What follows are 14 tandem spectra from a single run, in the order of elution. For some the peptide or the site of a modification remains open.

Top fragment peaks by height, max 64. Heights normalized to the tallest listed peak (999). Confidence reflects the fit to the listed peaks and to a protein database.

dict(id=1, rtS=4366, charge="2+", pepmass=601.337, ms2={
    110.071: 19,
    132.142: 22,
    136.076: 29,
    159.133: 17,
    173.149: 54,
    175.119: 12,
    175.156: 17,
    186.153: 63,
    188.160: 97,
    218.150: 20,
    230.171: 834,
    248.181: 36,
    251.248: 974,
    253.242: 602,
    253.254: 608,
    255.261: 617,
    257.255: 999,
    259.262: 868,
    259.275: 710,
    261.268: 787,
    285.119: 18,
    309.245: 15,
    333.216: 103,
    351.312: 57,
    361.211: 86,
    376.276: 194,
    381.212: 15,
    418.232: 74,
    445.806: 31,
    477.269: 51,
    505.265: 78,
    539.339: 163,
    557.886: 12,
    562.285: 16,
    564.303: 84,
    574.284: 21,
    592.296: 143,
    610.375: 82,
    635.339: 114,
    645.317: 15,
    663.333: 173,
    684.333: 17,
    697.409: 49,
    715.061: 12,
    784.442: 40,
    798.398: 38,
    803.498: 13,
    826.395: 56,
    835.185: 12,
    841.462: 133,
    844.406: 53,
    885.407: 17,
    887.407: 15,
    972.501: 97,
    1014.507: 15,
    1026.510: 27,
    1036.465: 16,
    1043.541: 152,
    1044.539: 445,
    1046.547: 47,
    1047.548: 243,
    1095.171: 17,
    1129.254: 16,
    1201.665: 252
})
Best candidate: (tmt)-MGSSAYK(tmt)
Assignment confidence: probable
Fragment ions: 230.171 cleaved tag; 1201.665 prec; 376.276 y(1); 663.333 b(5); 539.339 y(2); 592.296 b(4); 841.462 y(6); 635.339 a(5); 333.216 a(1); 361.211 b(1); 564.303 a(4); 610.375 y(3); 505.265 b(3); 418.232 b(2); 826.395 b(6); 477.269 a(3); 697.409 y(4); 784.442 y(5); 798.398 a(6); 136.076 Y immonium; 574.284 b(4)-H2O; 645.317 b(5)-H2O

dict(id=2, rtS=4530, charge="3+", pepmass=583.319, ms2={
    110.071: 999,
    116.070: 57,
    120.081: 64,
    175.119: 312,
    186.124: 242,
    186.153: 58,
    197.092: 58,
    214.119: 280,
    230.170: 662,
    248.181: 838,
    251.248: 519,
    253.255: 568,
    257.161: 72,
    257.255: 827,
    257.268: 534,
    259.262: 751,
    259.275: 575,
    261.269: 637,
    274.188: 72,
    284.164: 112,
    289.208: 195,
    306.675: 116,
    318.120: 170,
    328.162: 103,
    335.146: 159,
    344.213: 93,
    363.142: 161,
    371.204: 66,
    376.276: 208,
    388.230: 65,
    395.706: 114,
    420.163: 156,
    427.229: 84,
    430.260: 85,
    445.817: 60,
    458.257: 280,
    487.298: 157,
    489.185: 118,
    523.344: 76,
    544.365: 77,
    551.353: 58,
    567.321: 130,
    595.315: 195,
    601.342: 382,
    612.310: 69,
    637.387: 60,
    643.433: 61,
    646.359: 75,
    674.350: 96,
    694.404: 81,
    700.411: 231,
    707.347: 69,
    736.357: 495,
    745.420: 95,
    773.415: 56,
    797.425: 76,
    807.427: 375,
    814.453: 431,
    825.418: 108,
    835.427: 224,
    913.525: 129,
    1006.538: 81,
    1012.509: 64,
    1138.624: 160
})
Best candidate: (tmt)-QN(-nh3)HGSVVNVNVNVR
Assignment confidence: outside chance
Alternatives: (tmt)-Q(-nh3)NHGSVVNVNVNVR, outside chance
The doubt is over which residue is modified.
Fragment ions, taking the likeliest candidate: 110.071 H immonium; 230.170 cleaved tag; 736.357 b(5); 814.453 y(7); 601.342 y(5); 807.427 a(6); 175.119 y(1); 700.411 y(6); 835.427 b(6); 1138.624 y(11)-H2O; 487.298 y(4); 913.525 y(8); 328.162 int(NVN); 427.229 int(VNVN); 797.425 y(7)-NH3; 257.161 y(2)-NH3; 274.188 y(2); 371.204 y(3)-NH3; 388.230 y(3)

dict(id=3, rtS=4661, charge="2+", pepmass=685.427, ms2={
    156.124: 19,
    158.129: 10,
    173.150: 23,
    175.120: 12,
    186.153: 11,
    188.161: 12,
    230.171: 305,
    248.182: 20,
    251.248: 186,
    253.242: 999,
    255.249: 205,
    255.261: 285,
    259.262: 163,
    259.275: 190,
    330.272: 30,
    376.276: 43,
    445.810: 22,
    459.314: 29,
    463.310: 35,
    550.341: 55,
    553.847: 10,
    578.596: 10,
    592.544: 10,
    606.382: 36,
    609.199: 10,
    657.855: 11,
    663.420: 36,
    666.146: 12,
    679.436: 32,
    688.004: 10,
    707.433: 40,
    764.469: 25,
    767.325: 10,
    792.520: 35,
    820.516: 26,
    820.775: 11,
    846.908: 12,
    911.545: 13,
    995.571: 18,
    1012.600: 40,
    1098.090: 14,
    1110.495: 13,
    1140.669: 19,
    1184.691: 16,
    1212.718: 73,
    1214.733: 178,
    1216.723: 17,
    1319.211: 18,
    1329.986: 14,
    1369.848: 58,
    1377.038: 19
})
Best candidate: K(tmt)TFTLSSK(tmt)
Assignment confidence: favoured
Alternatives: (tmt)-KTFTLSSK(tmt), outside chance
The doubt is over which residue is modified.
Fragment ions, taking the likeliest candidate: 230.171 cleaved tag; 1369.848 prec; 550.341 y(3); 376.276 y(1); 707.433 b(4); 1012.600 y(7); 606.382 b(3); 663.420 y(4); 463.310 y(2); 792.520 a(5); 679.436 a(4); 330.272 a(1); 459.314 b(2); 820.516 b(5); 764.469 y(5); 995.571 y(7)-NH3; 911.545 y(6)

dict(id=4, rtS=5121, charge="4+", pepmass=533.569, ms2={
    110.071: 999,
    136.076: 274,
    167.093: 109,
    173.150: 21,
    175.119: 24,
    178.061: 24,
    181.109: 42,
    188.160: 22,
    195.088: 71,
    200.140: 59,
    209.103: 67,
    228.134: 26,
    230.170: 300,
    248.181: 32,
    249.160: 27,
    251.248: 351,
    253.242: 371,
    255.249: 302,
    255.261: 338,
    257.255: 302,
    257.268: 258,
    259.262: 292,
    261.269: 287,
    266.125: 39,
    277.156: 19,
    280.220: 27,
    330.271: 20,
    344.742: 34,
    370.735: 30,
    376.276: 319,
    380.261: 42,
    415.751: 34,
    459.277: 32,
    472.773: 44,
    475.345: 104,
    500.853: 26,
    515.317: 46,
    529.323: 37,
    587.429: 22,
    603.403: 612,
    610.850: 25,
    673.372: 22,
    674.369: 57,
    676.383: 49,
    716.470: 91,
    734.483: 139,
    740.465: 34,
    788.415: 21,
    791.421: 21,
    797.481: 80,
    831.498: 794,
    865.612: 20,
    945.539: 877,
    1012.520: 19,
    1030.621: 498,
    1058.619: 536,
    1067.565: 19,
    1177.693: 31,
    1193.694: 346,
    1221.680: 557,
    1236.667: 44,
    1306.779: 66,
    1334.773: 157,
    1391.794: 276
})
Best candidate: (tmt)-K(tmt)EN(deam)NIYLGHAGVK(tmt)
Assignment confidence: probable
Fragment ions: 110.071 H immonium; 945.539 b(4); 831.498 b(3); 603.403 y(4); 1221.680 b(6); 1058.619 b(5); 1193.694 a(6); 376.276 y(1); 230.170 cleaved tag; 1391.794 b(8); 136.076 Y immonium; 1334.773 b(7); 167.093 int(GH-CO); 475.345 y(2); 716.470 b(2); 797.481 y(6); 195.088 int(GH); 209.103 int(HA); 1306.779 a(7); 200.140 int(NI-CO); 181.109 int(HA-CO); 266.125 int(GHA); 740.465 y(5); 370.735 y(5)++; 249.160 int(IY-CO); 228.134 int(NI); 587.429 b(1); 277.156 int(IY)

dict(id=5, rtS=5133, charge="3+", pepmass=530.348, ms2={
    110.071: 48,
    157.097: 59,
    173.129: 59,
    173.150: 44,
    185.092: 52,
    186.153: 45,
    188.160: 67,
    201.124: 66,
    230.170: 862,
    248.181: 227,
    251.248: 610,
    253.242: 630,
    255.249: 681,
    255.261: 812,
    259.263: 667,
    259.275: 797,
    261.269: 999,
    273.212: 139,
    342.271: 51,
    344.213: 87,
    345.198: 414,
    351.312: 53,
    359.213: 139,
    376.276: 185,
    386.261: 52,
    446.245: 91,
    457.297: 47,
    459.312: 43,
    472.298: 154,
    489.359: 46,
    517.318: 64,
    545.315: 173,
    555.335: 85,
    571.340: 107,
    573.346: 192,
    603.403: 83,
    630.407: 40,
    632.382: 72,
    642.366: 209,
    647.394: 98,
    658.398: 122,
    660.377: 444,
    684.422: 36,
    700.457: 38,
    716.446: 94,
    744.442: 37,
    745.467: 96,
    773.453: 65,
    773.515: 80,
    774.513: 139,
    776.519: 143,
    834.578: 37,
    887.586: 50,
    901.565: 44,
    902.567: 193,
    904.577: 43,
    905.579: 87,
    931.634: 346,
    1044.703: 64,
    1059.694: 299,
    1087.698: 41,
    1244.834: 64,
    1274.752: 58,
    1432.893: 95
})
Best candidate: (tmt)-N(deam)TVIPTK(tmt)K(tmt)
Assignment confidence: favoured
Fragment ions: 230.170 cleaved tag; 345.198 b(1); 931.634 y(4); 376.276 y(1); 545.315 b(3); 658.398 b(4); 446.245 b(2); 1244.834 y(7); 517.318 a(3); 834.578 y(3)

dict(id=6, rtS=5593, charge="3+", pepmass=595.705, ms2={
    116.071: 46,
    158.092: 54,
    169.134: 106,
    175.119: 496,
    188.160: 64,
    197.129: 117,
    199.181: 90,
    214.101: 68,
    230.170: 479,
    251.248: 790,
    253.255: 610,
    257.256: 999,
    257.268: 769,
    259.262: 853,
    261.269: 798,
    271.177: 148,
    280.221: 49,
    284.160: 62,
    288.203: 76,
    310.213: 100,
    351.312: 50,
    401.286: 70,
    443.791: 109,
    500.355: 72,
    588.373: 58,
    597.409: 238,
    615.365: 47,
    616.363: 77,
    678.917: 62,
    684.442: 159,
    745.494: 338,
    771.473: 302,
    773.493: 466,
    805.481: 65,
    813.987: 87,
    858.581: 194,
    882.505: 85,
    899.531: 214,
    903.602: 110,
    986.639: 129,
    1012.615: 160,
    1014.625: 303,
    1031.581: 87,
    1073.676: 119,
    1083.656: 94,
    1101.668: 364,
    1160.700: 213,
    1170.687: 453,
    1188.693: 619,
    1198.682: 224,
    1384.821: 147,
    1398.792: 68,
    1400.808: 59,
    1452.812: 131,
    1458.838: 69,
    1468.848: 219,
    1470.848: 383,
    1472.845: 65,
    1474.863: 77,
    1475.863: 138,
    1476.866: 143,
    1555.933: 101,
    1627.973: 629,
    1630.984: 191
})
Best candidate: (tmt)-K(tmt)GELQSSPVLIR
Assignment confidence: secure
Fragment ions: 1188.693 b(7); 175.119 y(1); 230.170 cleaved tag; 773.493 b(3); 1170.687 b(7)-H2O; 1101.668 b(6); 745.494 a(3); 771.473 y(7); 597.409 y(5); 1198.682 y(11); 899.531 y(8); 1160.700 a(7); 1012.615 y(9); 684.442 y(6); 271.177 y(2)-NH3; 1384.821 b(9); 1073.676 a(6); 443.791 b(4)++; 310.213 int(PVL); 1083.656 b(6)-H2O; 882.505 y(8)-NH3; 288.203 y(2); 500.355 y(4); 401.286 y(3); 284.160 int(SPV); 158.092 y(1)-NH3

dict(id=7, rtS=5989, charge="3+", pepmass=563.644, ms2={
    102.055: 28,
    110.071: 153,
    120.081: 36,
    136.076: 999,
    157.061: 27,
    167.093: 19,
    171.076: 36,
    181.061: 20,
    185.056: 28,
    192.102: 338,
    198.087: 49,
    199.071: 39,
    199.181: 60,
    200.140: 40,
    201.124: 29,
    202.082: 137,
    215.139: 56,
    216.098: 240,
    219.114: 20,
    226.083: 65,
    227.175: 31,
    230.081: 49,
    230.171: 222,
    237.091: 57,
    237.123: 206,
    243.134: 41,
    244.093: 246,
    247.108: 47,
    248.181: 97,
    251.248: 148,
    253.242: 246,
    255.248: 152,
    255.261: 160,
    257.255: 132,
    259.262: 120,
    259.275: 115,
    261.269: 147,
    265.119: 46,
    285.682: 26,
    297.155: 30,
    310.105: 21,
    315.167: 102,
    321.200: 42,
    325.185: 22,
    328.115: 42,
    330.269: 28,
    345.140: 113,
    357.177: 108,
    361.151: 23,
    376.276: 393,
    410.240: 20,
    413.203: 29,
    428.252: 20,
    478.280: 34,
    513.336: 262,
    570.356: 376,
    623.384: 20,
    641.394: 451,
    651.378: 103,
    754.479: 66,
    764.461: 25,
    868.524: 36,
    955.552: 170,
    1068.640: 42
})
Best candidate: YTNELISNIAGHK(tmt)
Assignment confidence: secure
Fragment ions: 136.076 Y immonium; 641.394 y(4); 376.276 y(1); 570.356 y(3); 513.336 y(2); 244.093 int(NE); 216.098 int(TN); 230.171 cleaved tag; 237.123 a(2); 955.552 y(7); 110.071 H immonium; 202.082 int(SN); 345.140 int(TNE); 357.177 int(NEL); 315.167 int(ISN); 754.479 y(5); 226.083 int(NE-H2O); 199.181 int(LI-CO); 215.139 int(EL-CO); 198.087 int(TN-H2O); 247.108 b(2)-H2O; 265.119 b(2); 321.200 y(4)++; 1068.640 y(8); 243.134 int(EL); 868.524 y(6); 478.280 y(7)++; 227.175 int(LI); 297.155 int(ISN-H2O); 201.124 int(IS); 102.055 E immonium; 285.682 y(3)++; 361.151 b(3)-H2O; 428.252 int(LISN); 623.384 y(4)-H2O

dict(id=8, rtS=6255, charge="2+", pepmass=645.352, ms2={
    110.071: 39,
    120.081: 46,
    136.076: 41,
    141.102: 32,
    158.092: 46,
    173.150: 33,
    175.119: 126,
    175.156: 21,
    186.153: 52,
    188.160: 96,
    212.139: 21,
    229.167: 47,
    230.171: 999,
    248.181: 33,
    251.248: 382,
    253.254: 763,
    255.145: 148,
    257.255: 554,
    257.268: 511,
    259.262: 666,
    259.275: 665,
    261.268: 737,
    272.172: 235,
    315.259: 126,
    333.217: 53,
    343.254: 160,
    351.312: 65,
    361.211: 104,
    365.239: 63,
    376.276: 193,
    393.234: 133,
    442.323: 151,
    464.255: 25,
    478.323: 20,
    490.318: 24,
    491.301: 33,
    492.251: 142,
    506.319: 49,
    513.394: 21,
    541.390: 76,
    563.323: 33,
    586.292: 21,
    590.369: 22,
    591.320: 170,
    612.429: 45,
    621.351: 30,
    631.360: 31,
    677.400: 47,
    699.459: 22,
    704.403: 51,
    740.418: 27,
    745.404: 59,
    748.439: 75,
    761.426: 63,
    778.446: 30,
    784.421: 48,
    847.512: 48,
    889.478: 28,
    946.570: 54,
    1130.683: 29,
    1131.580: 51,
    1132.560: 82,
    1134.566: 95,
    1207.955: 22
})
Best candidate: (tmt)-MMVLGQEPR
Assignment confidence: probable
Fragment ions: 230.171 cleaved tag; 272.172 y(2); 591.320 b(3); 255.145 y(2)-NH3; 492.251 b(2); 175.119 y(1); 361.211 b(1); 761.426 b(5); 333.217 a(1); 704.403 b(4); 158.092 y(1)-NH3; 563.323 a(3); 889.478 b(6); 464.255 a(2); 586.292 y(5)

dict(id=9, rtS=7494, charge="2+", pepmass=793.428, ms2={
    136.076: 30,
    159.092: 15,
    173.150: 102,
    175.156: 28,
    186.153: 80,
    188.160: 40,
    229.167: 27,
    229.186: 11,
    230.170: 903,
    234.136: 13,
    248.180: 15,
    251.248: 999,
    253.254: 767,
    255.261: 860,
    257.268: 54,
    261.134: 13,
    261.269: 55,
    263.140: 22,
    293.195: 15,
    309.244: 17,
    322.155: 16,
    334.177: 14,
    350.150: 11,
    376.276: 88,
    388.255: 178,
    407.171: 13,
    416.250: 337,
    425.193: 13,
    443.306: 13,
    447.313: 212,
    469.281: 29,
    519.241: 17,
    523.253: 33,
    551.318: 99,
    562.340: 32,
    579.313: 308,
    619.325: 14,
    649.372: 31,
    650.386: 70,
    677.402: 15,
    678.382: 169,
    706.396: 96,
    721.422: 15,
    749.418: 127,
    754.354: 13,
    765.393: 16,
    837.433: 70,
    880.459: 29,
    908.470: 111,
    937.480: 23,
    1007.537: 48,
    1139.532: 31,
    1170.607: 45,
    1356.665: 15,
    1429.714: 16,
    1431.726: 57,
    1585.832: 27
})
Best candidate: (tmt)-WYVAMGSDAK(tmt)
Assignment confidence: favoured
Fragment ions: 230.170 cleaved tag; 416.250 b(1); 579.313 b(2); 447.313 y(2); 388.255 a(1); 678.382 b(3); 749.418 b(4); 908.470 y(7); 551.318 a(2); 706.396 y(5); 376.276 y(1); 837.433 y(6); 650.386 a(3); 1007.537 y(8); 1170.607 y(9); 562.340 y(3); 1139.532 b(8); 649.372 y(4); 136.076 Y immonium; 880.459 b(5); 937.480 b(6); 159.092 W immonium; 721.422 a(4); 334.177 int(YVA)

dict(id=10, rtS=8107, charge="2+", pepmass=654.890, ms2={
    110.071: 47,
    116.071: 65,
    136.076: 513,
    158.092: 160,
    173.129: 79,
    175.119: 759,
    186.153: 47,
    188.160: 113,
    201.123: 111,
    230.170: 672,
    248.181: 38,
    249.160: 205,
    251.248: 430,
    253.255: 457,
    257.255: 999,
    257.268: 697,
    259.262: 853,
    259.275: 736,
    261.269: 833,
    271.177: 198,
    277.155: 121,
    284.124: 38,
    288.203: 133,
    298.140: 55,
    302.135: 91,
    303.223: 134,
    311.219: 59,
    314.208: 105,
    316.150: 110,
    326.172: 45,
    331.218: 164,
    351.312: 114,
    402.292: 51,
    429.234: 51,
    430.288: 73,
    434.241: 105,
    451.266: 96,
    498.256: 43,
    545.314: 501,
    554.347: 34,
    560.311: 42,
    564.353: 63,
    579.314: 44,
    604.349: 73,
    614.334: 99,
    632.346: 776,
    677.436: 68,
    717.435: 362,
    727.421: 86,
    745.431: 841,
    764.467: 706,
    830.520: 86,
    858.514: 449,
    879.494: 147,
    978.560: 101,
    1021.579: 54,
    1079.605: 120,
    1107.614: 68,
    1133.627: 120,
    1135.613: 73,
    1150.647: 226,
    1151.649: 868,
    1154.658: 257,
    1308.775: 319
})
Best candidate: (tmt)-TVDSLLYLR
Assignment confidence: favoured
Fragment ions: 745.431 b(5); 632.346 b(4); 175.119 y(1); 764.467 y(6); 230.170 cleaved tag; 136.076 Y immonium; 545.314 b(3); 858.514 b(6); 717.435 a(5); 1308.775 prec; 271.177 y(2)-NH3; 331.218 b(1); 158.092 y(1)-NH3; 879.494 y(7); 303.223 a(1); 288.203 y(2); 316.150 int(DSL); 434.241 y(3)-NH3; 314.208 int(SLL); 978.560 y(8); 614.334 b(4)-H2O; 451.266 y(3); 302.135 int(VDS); 727.421 b(5)-H2O; 830.520 a(6); 430.288 b(2); 604.349 a(4); 677.436 y(5); 564.353 y(4); 298.140 int(DSL-H2O); 1021.579 b(7); 402.292 a(2); 429.234 int(DSLL); 284.124 int(VDS-H2O)

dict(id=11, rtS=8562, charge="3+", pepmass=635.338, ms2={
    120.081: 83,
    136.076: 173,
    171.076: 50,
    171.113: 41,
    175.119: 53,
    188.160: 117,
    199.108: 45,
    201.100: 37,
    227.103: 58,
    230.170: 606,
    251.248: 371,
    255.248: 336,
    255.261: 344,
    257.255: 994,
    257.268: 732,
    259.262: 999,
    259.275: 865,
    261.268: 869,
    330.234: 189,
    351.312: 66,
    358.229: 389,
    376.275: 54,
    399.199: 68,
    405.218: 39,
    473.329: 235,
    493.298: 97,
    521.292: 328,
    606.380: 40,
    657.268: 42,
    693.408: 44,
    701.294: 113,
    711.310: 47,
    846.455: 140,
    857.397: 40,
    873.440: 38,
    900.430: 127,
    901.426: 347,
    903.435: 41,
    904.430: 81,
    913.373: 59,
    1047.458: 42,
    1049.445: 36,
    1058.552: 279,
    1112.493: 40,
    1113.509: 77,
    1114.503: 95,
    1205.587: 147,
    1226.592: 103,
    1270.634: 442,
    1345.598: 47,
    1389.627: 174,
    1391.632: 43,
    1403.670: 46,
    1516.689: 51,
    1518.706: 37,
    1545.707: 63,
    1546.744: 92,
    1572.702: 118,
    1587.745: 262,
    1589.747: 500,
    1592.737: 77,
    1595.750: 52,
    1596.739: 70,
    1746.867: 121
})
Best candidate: no confident match

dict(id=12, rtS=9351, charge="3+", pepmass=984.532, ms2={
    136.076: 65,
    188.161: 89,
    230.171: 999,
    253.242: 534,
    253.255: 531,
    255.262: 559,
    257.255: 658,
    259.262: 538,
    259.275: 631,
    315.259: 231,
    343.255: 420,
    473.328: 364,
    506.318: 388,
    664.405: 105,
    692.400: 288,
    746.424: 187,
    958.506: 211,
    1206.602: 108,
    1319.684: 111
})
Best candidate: (tmt)-LYWINN(deam)GDLVSMK(tmt)PDGSEPK(tmt)
Assignment confidence: favoured
Alternatives: (tmt)-LYWIN(deam)NGDLVSMK(tmt)PDGSEPK(tmt), outside chance
Fragment ions, taking the likeliest candidate: 230.171 cleaved tag; 343.255 b(1); 506.318 b(2); 473.328 y(2); 692.400 b(3); 315.259 a(1); 958.506 y(7); 746.424 y(5); 1319.684 b(9); 1206.602 b(8); 664.405 a(3); 136.076 Y immonium

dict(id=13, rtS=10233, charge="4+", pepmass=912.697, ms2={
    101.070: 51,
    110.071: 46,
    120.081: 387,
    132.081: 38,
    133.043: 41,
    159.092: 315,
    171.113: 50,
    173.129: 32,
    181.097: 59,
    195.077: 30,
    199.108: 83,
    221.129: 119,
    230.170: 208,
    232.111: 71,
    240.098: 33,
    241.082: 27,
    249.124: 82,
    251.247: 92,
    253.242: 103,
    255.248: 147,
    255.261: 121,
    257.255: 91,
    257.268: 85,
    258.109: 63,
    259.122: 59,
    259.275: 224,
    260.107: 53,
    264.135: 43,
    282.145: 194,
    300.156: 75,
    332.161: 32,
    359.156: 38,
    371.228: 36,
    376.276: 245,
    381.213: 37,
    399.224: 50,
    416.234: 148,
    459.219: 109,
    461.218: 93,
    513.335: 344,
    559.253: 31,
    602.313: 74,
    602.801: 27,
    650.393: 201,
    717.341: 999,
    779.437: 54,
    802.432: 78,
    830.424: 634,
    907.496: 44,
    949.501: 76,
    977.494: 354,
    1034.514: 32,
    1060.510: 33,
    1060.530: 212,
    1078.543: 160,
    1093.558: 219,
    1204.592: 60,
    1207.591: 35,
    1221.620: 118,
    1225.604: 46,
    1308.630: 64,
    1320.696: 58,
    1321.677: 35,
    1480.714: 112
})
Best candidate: (tmt)-ADWDIFTFTQEWPTTVC(cam)VQGEQEHHK(tmt)
Assignment confidence: secure
Fragment ions: 717.341 b(4); 830.424 b(5); 120.081 F immonium; 977.494 b(6); 513.335 y(2); 159.092 W immonium; 376.276 y(1); 1093.558 y(7); 1060.530 b(7)-H2O; 230.170 cleaved tag; 650.393 y(3); 282.145 int(PTT-H2O); 1078.543 b(7); 416.234 b(2); 221.129 int(FT-CO); 1221.620 y(8); 1480.714 y(10); 199.108 int(PT); 249.124 int(FT); 802.432 a(5); 949.501 a(6); 300.156 int(PTT); 602.313 b(3); 232.111 int(VC(cam)-CO); 258.109 int(QE); 1204.592 y(8)-NH3; 181.097 int(PT-H2O); 1320.696 y(9); 779.437 y(4); 260.107 int(VC(cam)); 101.070 Q immonium; 399.224 int(PTTV); 171.113 int(PT-CO); 110.071 H immonium; 1225.604 b(8); 907.496 y(5); 133.043 C(cam) immonium; 359.156 int(TQE); 381.213 y(4)-H2O++; 1207.591 b(8)-H2O; 240.098 int(QE-H2O); 559.253 int(PTTVC(cam)); 602.801 y(8)-NH3++

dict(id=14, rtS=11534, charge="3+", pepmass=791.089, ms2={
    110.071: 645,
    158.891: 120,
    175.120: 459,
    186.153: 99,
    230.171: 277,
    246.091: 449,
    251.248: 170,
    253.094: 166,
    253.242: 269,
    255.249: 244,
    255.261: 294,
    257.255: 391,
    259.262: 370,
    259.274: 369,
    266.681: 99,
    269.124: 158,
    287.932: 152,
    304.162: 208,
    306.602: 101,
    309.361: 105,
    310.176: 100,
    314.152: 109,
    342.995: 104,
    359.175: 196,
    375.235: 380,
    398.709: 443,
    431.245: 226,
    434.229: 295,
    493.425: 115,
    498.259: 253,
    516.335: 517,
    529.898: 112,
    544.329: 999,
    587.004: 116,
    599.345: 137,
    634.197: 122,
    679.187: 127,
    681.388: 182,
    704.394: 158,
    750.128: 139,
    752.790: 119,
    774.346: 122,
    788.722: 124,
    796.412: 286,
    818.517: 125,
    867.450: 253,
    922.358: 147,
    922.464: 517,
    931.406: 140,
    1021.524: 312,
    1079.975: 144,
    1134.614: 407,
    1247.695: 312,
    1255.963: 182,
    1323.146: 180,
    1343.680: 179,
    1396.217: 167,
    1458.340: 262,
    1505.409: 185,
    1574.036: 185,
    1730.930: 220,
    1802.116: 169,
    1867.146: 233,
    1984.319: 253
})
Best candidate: (tmt)-SNIHDAQEILVSMITDVTR
Assignment confidence: secure
Fragment ions: 544.329 b(3); 110.071 H immonium; 516.335 a(3); 922.464 y(8); 175.120 y(1); 398.709 b(5)++; 1134.614 y(10); 375.235 y(3); 1021.524 y(9); 1247.695 y(11); 434.229 b(6)++; 796.412 b(5); 230.171 cleaved tag; 498.259 b(7)++; 867.450 b(6); 431.245 b(2); 681.388 b(4); 253.094 int(HD); 704.394 y(6)

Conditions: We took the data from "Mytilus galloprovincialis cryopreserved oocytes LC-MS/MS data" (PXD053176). Biological source: Mytilus galloprovincialis. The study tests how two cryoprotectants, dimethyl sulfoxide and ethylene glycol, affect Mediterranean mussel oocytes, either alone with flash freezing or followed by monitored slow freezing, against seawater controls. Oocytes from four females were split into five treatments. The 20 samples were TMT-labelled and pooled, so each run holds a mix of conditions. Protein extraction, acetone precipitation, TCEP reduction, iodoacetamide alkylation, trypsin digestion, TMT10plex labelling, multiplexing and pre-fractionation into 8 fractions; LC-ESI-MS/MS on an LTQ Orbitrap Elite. Proteins were proteolysed with trypsin. Mass spectrometer used: LTQ Orbitrap Elite.